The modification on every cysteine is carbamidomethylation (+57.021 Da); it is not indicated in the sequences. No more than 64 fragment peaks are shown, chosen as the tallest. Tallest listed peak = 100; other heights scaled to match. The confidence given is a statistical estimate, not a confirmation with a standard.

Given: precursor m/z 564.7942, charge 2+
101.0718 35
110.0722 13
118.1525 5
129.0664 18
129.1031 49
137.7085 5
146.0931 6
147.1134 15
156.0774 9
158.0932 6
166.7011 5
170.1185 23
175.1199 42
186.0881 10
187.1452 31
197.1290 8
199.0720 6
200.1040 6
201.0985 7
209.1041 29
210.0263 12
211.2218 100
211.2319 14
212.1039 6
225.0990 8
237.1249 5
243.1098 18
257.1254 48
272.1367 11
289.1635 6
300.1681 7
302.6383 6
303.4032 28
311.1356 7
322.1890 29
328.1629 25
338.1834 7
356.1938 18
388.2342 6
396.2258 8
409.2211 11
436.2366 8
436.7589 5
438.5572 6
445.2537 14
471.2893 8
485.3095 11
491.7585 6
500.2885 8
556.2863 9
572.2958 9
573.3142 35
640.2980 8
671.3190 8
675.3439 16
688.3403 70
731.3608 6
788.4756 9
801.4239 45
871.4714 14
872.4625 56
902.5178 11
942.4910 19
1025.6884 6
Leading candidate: AGQAIDQGVNR
Reliability: very strong
PTMs: none | Molecular formula: C45H77N17O17 | Calculated mass: 1127.5683 Da | Intensity explained: 43% | Bonds covered: 9 of 10 | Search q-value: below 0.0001
Explained peaks: 101.0718 -> a2, 129.0664 -> b2, 158.0932 -> y1-NH3, 175.1199 -> y1, 186.0881 -> int(GQ), 200.1040 -> int(QA), 257.1254 -> b3, 272.1367 -> y2-NH3, 289.1635 -> y2, 300.1681 -> a4, 311.1356 -> b4-NH3, 328.1629 -> b4, 388.2342 -> y3, 445.2537 -> y4, 491.7585 -> y9-H2O 2+, 556.2863 -> parent-NH3 2+, 573.3142 -> y5, 671.3190 -> y6-NH3, 688.3403 -> y6, 801.4239 -> y7, 872.4625 -> y8

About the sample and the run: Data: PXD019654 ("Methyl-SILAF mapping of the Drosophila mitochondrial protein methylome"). The analysed material came from Drosophila melanogaster. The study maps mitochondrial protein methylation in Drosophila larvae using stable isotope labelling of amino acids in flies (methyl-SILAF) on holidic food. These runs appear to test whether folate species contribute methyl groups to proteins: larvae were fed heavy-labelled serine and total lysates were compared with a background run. Proteolysis was carried out with trypsin. Fragmentation was carried out by HCD.